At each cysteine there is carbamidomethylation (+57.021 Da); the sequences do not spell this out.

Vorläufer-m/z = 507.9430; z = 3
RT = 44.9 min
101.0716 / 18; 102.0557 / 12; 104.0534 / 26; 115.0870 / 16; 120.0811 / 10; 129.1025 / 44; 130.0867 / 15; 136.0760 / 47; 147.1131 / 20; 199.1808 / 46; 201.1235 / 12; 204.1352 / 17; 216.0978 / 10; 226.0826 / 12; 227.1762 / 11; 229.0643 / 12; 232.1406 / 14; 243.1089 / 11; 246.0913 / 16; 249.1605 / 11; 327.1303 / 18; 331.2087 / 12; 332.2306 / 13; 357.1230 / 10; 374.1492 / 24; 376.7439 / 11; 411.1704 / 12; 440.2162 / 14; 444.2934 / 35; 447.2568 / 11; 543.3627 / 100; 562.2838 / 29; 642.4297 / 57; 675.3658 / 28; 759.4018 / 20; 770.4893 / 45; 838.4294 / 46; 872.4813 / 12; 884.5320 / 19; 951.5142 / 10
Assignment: IIENTLYIDDKGK, probability 0.99
Modified residues: none
Monoisotopic mass: 1520.8086 Da
Mass error: -1.0 ppm
Explained intensity: 39%
Backbone bonds with an ion: 9 of 12
Source protein: Rhamnogalacturonase A/B/Epimerase-like pectate lyase domain-containing protein (CD630_30240, Q184L3)
Interpreted peaks:
102.06  imm(E)
129.10  y1-H2O
130.09  y1-NH3
136.08  imm(Y)
147.11  y1
199.18  a2
204.14  y2
227.18  b2
332.23  y3
447.26  y4
562.28  y5
675.37  y6
838.43  y7
951.51  y8
Likely co-fragmented peptide: MNQVVLVGR (2+), giving y2 232.14, b2 246.09, y3 331.21, b3 374.15, y4 444.29, y5 543.36, y6 642.43, y7 770.49, y8 884.53

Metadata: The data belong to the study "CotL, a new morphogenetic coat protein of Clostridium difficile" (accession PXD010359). The sample comes from Clostridioides difficile 630. Conditions of this sample: strain: 630; material: spores; extract: total spore proteins, urea 8 M. The digest was prepared with trypsin. Run on Q Exactive HF, fragmented with HCD.